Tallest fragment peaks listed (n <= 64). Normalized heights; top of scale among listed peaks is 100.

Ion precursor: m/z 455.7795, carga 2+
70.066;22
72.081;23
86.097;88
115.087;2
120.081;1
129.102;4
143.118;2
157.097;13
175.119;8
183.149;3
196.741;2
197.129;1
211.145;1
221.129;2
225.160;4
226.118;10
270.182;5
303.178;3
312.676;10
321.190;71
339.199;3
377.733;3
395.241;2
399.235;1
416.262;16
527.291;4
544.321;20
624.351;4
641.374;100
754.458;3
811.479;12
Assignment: VGLPQLQR
Reliability: 99%
PTMs: none
Calculated monoisotopic mass: 909.5396 Da
Mass error: +5.3 ppm
Bond coverage: 7 of 7
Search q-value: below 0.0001
Protein match: KTI12 protein (SMACR_02247, A0A8S8ZEA6)
Protein's organism: Sordaria macrospora
Observed mass: 909.544 Da
Ions assigned: 70.066 immonium P, 72.081 immonium V, 86.097 immonium L/I, 129.102 a2, 157.097 b2, 175.119 y1, 183.149 internal-LP-CO, 211.145 internal-LP, 226.118 internal-PQ, 270.182 b3, 303.178 y2, 312.676 y5-NH3++, 321.190 y5++, 377.733 y6++, 399.235 y3-NH3, 416.262 y3, 527.291 y4-NH3, 544.321 y4, 624.351 y5-NH3, 641.374 y5, 754.458 y6, 811.479 y7

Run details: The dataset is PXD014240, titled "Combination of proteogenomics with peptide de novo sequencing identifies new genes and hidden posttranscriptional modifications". Organism of origin: Sordaria macrospora. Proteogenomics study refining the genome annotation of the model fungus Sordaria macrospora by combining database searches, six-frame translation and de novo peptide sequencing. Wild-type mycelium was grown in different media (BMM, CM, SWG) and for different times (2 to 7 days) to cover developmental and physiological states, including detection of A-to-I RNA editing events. The sample: strain: R19027 (wild type); genotype: wild type; genome: PRJNA391581; material: mycelium; time: 7 days; medium: BMM liquid medium; method: trypsin digestion, pH 8. Protease for the digest: trypsin.